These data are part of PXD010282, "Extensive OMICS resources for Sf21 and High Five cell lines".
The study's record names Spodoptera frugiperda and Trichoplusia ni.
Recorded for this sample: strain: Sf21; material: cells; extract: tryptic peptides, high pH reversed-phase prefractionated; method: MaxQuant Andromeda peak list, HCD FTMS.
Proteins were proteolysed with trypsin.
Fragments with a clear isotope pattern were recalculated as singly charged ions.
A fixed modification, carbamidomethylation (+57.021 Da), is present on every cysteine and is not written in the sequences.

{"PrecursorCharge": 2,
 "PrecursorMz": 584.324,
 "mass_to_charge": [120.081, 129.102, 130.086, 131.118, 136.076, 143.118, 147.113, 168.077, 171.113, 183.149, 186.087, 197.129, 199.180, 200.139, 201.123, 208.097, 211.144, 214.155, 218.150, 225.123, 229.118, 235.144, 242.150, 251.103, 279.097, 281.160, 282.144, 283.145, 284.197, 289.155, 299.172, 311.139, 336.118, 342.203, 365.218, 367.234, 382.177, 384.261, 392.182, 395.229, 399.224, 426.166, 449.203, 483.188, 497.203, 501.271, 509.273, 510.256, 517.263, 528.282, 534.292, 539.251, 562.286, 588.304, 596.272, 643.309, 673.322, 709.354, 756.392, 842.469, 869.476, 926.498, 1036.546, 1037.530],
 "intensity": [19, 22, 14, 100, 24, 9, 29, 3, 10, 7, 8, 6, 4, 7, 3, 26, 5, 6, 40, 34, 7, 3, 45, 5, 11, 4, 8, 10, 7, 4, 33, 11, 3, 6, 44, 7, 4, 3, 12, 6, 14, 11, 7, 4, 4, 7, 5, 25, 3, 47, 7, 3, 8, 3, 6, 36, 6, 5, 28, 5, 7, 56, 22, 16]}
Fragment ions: 147.113 y1 +K, 218.150 y2 +A, 365.218 y3 +F, 528.282 y4 +Y, 643.309 y5 +D, 756.392 y6 +L, 869.476 y7 +L, 926.498 y8 +G, 242.150 b2 +LQ, 299.172 b3 +G, 129.102 y1-H2O, 130.086 y1-NH3, 200.139 y2-H2O, 201.123 y2-NH3, 1036.546 y9-H2O, 1037.530 y9-NH3, 225.123 b2-NH3, 281.160 b3-H2O, 282.144 b3-NH3, 395.229 b4-NH3, 214.155 a2, 143.118 internal-GL-CO, 171.113 internal-GL, 186.087 internal-QG, 229.118 internal-LD, 251.103 internal-DY-CO, 279.097 internal-DY, 283.145 internal-YF-CO, 284.197 internal-GLL, 311.139 internal-YF, 342.203 internal-LLD, 382.177 internal-YFA, 392.182 internal-LDY, 399.224 internal-GLLD, 426.166 internal-DYF, 497.203 internal-DYFA, 539.251 internal-LDYF, 120.081 Imm-F, 136.076 Imm-Y
Putative peptide: LQGLLDYFAK, 0.99
Calculated monoisotopic mass: 1166.6336 Da
Intensity explained: 72%
Neutral mass: 1166.633 Da
Stretches of unproven order: L1-Q2